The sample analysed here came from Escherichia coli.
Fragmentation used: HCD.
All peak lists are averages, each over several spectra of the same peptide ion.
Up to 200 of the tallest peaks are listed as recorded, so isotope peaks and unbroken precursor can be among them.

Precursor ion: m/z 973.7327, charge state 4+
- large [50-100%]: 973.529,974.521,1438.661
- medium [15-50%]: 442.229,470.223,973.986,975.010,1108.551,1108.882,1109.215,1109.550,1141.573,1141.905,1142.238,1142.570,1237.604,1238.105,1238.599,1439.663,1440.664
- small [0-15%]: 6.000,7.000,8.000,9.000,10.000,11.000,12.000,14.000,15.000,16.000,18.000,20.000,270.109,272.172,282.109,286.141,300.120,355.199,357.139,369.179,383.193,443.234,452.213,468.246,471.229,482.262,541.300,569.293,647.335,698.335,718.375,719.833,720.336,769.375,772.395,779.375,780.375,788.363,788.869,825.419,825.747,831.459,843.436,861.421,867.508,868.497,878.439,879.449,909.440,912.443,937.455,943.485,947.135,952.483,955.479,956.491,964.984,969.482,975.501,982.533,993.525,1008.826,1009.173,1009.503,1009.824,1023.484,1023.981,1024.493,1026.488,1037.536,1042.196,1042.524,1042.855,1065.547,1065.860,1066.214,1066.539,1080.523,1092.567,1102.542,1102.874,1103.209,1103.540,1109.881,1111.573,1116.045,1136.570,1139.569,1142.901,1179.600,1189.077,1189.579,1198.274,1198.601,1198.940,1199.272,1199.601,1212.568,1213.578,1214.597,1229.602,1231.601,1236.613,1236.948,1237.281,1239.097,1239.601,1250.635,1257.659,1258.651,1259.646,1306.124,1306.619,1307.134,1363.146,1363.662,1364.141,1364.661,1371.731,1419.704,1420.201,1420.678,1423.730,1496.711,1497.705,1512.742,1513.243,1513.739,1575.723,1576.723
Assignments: 825.419 y7; 912.443 y8; 1026.488 y9; 1212.568 y10; 1438.661 y12; 719.833 y12^2; 1575.723 y13; 788.363 y13^2; 1023.484 y17^2; 1189.077 y20^2; 1237.604 y21^2; 1306.124 y22^2; 1363.146 y23^2; 1419.704 y24^2; 1512.742 y26^2; 1008.826 y26^3; 1065.547 y28^3; 1108.551 y29^3; 1141.573 y30^3; 1198.274 y32^3; 1236.613 y33^3; 300.120 b3; 357.139 b4; 470.223 b5; 569.293 b6; 698.335 b7; 769.375 b8; 955.479 b10; 282.109 b3-H2O; 452.213 b5-H2O; 937.455 b10-H2O; 943.485 b19-H2O^2; 993.525 b20-NH3^2; 442.229 a5; 541.300 a6; 969.482 p-NH3^4; 270.109 PDG internal; 286.141 DGL internal; 383.193 PDGL internal; 471.229 GVQW internal; 482.262 PDGLV internal; 443.234 a5 M+1; 720.336 y12^2 M+1; 788.869 y13^2 M+1; 956.491 b10 M+1; 1009.173 y26^3 M+1; 1009.503 y26^3 M+2; 1009.824 y26^3 M+3; 1023.981 y17^2 M+1; 1024.493 y17^2 M+2; 1108.882 y29^3 M+1; 1109.215 y29^3 M+2; 1109.550 y29^3 M+3; 1141.905 y30^3 M+1; 1142.238 y30^3 M+2; 1142.570 y30^3 M+3; 1189.579 y20^2 M+1; 1198.601 y32^3 M+1; 1198.940 y32^3 M+2; 1199.272 y32^3 M+3; 1213.578 y10 M+1; 1214.597 y10 M+2; 1236.948 y33^3 M+1; 1237.281 y33^3 M+2; 1238.105 y21^2 M+1; 1238.599 y21^2 M+2; 1239.097 y21^2 M+3; 1306.619 y22^2 M+1; 1307.134 y22^2 M+2; 1363.662 y23^2 M+1; 1364.141 y23^2 M+2; 1364.661 y23^2 M+3; 1420.201 y24^2 M+1; 1439.663 y12 M+1; 1440.664 y12 M+2; 1513.243 y26^2 M+1; 1513.739 y26^2 M+2; 1576.723 y13 M+1
Best match: SPDGLVEAVSVINHPFALGVQWHPEWNSSEYALSR, very strong
Modifications: none
Formula: C177H259N47O53
Matched intensity: 59%
Backbone bonds with an ion: 21 of 34
Taxon: Escherichia coli
Order not shown by the fragments: S1-P2, F16-L18, G19-W22, P24-E25, S29-R35